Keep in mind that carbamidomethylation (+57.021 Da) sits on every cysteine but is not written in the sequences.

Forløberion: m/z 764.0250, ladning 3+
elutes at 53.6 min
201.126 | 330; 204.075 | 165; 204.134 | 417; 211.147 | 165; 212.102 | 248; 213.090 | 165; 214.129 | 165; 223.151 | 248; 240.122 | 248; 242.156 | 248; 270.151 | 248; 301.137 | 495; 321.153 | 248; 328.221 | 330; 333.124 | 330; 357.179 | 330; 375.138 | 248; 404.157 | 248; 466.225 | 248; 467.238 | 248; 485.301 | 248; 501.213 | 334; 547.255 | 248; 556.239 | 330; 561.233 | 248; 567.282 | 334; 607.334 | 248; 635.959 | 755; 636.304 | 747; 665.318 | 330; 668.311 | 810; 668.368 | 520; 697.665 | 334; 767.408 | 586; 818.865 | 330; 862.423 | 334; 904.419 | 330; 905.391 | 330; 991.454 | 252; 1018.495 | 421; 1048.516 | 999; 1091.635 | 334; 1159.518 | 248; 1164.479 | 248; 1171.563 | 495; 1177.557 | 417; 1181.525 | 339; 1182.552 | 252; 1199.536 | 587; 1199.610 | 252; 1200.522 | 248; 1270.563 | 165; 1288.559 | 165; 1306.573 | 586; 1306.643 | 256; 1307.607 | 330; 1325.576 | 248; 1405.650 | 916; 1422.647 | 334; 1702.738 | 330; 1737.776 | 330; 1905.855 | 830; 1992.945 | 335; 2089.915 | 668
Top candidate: SLPSPATCAVEEGSHVTTFDGK - firm
Mods: only the fixed ones
Molecular formula: C97H152N26O36S
Theoretical neutral mass: 2289.0583 Da
Mass error: -2.2 ppm
Explained intensity: 36%
Backbone bonds with an ion: 12 of 21
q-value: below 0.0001
Residues whose order the peaks leave open: S1-L2, P3-S4, P5-A6, C8-A9, G13-H15, V16-T17, F19-D20, G21-K22
Fragment annotation:
b2: 201.126
y2: 204.134
internal ATC: 333.124
internal ATCA: 404.157
y4: 466.225
internal PATCA: 501.213
y5: 567.282
y7: 767.408
y15^2+: 818.865
y10: 1048.516
y11-H2O: 1159.518
y11: 1177.557
y12-H2O: 1288.559
y12: 1306.573
y13: 1405.650
y16: 1737.776
y18: 1905.855
y20: 2089.915

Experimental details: The sample was obtained from Oncorhynchus mykiss. Conditions of this sample: material: posterior intestinal mucosa; treatment: Yersinia ruckeri biotype 2 (A7959-11) bath exposure; time: 3 days post exposure; extract: FASP tryptic digest. Proteins were subjected to digestion with trypsin. Acquisition instrument: TripleTOF 5600.